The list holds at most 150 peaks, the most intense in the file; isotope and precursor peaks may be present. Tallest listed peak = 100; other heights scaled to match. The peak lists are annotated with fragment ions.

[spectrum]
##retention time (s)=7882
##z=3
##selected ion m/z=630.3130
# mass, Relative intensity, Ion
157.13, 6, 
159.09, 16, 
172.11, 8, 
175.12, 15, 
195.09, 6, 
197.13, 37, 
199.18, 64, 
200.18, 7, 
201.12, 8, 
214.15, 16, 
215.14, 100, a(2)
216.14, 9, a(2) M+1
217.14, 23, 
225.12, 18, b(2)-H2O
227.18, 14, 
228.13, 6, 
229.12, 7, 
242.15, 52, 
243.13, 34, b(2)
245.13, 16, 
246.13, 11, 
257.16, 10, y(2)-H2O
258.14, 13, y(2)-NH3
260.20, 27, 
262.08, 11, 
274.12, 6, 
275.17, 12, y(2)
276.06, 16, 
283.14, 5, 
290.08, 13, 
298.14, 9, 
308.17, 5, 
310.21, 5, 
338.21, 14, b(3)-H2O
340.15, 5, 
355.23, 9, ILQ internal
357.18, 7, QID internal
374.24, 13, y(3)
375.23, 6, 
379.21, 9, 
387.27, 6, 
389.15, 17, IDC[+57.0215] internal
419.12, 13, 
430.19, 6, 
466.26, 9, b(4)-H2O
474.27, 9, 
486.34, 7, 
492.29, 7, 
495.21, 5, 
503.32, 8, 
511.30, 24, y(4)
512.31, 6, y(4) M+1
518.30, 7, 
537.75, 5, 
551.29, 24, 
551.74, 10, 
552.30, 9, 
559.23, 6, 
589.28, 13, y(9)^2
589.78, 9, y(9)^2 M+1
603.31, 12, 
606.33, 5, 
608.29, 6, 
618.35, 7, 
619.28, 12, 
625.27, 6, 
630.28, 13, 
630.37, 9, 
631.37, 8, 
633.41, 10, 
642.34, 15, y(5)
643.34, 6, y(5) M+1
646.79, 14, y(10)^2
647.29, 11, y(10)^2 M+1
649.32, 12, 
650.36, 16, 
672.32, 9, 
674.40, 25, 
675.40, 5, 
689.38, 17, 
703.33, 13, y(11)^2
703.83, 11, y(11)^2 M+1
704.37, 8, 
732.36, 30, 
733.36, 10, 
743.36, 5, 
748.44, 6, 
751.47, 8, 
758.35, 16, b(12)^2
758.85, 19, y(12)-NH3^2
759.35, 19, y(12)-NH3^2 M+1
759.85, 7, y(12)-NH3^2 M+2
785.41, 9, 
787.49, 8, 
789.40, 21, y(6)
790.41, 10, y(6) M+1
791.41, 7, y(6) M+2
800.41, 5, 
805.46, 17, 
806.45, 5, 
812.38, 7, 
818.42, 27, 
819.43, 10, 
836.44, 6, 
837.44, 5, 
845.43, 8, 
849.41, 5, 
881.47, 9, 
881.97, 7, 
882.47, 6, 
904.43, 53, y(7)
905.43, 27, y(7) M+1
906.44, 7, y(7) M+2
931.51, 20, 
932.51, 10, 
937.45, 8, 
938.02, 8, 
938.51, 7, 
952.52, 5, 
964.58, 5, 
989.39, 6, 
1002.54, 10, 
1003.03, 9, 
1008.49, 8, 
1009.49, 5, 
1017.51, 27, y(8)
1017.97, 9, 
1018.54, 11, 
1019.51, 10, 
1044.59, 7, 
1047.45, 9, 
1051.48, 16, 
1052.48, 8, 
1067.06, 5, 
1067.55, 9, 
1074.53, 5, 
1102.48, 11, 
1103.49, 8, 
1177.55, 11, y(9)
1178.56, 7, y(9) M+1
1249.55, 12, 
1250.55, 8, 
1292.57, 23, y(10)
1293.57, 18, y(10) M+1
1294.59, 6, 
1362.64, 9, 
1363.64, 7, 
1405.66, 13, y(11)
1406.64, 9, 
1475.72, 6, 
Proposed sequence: EILQIDC[+57.0215]IDFMHVQK
ID confidence: 0.99
Also possible: none found
Molecular formula: C83H133N21O25S2
Backbone bonds with an ion: 11 of 14
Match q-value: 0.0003
Protein match: Coproporphyrinogen III oxidase (hemG, O67814)
Position in protein: 359-373
Protein's organism: Aquifex aeolicus
Neutral mass: 1887.917 Da
Order not fixed by the main ion series: E1-I2, L3-Q4, Q14-K15
Looks chimeric with: GHIAINTDDFGDFVIVR, 3+, precursor 630.32. Ions: y(1) 175.12, b(2) 195.09, b(3) 308.17, b(4) 379.21, y(3) 387.27, y(4) 486.34, b(5) 492.29, b(6) 606.33, y(5) 633.41, y(7) 805.46, y(8) 952.52, y(9) 1067.55

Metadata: Derived from Aquifex aeolicus. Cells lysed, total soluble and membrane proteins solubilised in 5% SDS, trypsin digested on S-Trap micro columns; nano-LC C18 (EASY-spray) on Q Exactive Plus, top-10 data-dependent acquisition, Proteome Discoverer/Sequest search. The sample: strain: VF5; material: cells; medium: SME mineral medium with thiosulfate under H2/CO2; time: late exponential phase; extract: total protein extract (5% SDS), S-Trap digestion. The proteins had been digested by trypsin. The experiment used HCD for fragmentation.